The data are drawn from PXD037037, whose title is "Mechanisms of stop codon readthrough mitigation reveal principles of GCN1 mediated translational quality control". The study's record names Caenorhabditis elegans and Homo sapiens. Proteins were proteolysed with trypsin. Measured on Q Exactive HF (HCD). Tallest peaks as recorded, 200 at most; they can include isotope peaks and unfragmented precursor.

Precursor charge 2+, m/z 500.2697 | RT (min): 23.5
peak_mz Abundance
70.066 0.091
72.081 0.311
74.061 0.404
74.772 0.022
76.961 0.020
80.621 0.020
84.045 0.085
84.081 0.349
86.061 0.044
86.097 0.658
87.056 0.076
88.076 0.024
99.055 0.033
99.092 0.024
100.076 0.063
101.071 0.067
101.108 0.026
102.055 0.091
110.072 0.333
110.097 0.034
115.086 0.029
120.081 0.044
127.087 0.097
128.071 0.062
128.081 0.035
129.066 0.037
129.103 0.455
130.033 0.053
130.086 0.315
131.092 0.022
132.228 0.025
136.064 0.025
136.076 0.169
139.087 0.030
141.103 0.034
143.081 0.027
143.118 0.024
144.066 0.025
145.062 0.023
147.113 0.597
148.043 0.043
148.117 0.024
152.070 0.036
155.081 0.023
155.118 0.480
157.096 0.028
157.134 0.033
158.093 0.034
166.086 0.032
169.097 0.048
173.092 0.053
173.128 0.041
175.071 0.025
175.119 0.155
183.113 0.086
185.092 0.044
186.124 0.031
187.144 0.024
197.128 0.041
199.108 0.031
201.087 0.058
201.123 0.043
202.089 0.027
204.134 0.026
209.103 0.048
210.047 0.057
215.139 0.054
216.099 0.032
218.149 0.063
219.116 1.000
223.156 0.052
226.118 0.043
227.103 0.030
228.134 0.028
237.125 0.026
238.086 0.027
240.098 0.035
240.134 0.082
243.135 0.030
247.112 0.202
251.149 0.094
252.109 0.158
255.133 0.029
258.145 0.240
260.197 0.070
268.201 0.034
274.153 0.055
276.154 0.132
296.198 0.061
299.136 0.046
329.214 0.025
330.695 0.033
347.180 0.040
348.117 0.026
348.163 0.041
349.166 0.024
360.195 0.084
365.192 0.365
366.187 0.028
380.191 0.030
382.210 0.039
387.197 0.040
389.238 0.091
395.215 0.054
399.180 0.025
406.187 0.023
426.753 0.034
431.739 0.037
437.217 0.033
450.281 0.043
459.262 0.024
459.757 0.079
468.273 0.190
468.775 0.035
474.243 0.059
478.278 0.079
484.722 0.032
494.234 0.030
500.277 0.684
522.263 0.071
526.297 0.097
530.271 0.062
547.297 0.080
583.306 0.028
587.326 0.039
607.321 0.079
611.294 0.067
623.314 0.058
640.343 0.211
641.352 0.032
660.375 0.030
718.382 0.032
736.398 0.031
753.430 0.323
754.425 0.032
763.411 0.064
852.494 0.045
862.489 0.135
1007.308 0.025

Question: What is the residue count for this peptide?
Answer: Length: 8 residues.

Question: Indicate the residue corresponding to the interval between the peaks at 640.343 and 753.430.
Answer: The interval measures 113.087 and matches leucine or isoleucine (L/I), residue mass 113.084.

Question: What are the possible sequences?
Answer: M[Oxidation]VINHIEK (confident, 98%)

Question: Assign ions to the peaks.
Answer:
| m/z | ion |
|---|---|
| 72.081 | imm V |
| 84.045 | imm E-H2O |
| 84.081 | imm K-NH3 |
| 86.097 | imm L/I |
| 87.056 | imm N |
| 101.108 | imm K |
| 102.055 | imm E |
| 110.072 | imm H |
| 129.103 | y1-H2O |
| 130.086 | y1-NH3 |
| 147.113 | y1 |
| 148.117 | y1 isotope |
| 183.113 | b2-CH4SO |
| 215.139 | IE-CO internal |
| 219.116 | a2 |
| 223.156 | HI-CO internal |
| 228.134 | IN internal |
| 243.135 | IE internal |
| 247.112 | b2 |
| 251.149 | HI internal |
| 252.109 | NH internal |
| 258.145 | y2-H2O |
| 276.154 | y2 |
| 296.198 | b3-CH4SO |
| 360.195 | b3 |
| 365.192 | INH internal |
| 380.191 | HIE internal |
| 389.238 | y3 |
| 426.753 | y7++ |
| 474.243 | b4 |
| 478.278 | INHI internal |
| 494.234 | NHIE internal |
| 526.297 | y4 |
| 547.297 | b5-CH4SO |
| 583.306 | a5 |
| 611.294 | b5 |
| 623.314 | y5-NH3 |
| 640.343 | y5 |
| 641.352 | y5 isotope |
| 736.398 | y6-NH3 |
| 753.430 | y6 |
| 852.494 | y7 |

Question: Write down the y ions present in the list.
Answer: y1, y2, y3, y4, y5, y6 and y7.

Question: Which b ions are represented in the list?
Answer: b2, b3, b4 and b5.

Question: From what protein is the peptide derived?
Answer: T-complex protein 1 subunit theta (cct-8, Q9N358, Caenorhabditis elegans), residues 54 to 61; the same sequence is also encoded elsewhere (other genes: 1).